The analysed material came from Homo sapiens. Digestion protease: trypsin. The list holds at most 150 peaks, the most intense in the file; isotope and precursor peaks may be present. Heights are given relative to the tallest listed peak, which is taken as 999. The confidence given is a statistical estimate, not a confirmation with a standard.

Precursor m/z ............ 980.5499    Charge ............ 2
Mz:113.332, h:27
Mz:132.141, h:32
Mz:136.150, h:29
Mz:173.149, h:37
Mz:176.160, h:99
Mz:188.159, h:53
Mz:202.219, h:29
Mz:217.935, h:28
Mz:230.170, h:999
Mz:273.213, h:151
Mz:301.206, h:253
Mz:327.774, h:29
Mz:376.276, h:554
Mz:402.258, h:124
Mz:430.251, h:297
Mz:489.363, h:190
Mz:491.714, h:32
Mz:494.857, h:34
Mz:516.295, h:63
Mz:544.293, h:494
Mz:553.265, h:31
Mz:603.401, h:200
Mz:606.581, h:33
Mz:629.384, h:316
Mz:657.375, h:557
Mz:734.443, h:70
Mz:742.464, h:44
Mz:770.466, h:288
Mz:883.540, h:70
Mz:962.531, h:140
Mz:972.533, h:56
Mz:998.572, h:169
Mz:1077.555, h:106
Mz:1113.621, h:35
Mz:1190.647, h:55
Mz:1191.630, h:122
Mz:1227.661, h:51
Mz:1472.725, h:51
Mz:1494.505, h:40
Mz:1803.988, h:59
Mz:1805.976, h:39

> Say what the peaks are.
cleaved tag 230.170, a1 273.213, b1 301.206, y1 376.276, a2 402.258, b2 430.251, y2 489.363, a3 516.295, b3 544.293, y3 603.401, a4 629.384, b4 657.375, y4 734.443, a5 742.464, b5 770.466, b6 883.540, y6 962.531, b7 998.572, y7 1077.555, y8 1190.647

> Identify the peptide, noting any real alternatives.
(+229.16)-AENLLLDNNMNIK(+229.16)
Confidence: 99%
Other contenders: none

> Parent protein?
Serine/threonine-protein kinase SIK2 (SIK2, Q9H0K1), residues 145 to 157.

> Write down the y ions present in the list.
y1, y2, y3, y4, y6, y7 and y8.

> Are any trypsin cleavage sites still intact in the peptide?
None present.

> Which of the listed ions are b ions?
b1, b2, b3, b4, b5, b6 and b7.